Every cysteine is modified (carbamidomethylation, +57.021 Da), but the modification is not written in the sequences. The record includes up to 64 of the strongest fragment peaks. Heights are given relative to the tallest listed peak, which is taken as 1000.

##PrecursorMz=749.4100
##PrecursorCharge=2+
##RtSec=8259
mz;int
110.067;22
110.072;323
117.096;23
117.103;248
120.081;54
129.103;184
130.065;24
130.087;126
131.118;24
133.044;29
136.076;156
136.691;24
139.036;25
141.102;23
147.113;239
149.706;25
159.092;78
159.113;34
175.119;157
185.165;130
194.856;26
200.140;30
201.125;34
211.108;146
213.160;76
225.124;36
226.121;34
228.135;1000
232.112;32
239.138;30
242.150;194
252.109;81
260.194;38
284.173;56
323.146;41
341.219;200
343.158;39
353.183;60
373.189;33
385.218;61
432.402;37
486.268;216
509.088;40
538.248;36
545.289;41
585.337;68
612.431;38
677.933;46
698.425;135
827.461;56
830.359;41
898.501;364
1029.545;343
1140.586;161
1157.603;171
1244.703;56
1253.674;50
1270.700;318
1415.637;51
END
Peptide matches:
#1 VQLQMAELVTTHK	99%
Mods: none
Formula: C65H112N18O20S
Calculated monoisotopic mass: 1496.8021 Da
Error: +2.2 ppm
Matched intensity: 65%
Bond coverage: 11 of 12
Protein: Rab GTPase-binding effector protein 2 (RABEP2, Q9H5N1)
Measured neutral mass: 1496.805 Da
Residues whose order the peaks leave open: V1-Q2
Assignments: b(2) at 228.135, y(8) at 898.501, y(9) at 1029.545, immonium H at 110.072, y(1) at 147.113, y(4) at 486.268, b(3) at 341.219, internal QL at 242.150, y(1)-H2O at 129.103, y(10) at 1157.603, b(2)-NH3 at 211.108, y(6) at 698.425, internal LV-CO at 185.165, y(1)-NH3 at 130.087, internal LV at 213.160, y(5) at 585.337, y(3) at 385.218, y(7) at 827.461, y(2) at 284.173, internal VT at 201.125, internal LQM at 373.189, a(2) at 200.140

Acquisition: The sample comes from Homo sapiens. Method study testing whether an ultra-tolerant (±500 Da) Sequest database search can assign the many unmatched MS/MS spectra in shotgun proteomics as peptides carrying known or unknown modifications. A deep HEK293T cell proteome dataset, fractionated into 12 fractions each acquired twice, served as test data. Sample details: strain: HEK293T; material: cells; method: Q Exactive, data-dependent MS/MS. Digest: trypsin. MS2 fragmentation method: HCD.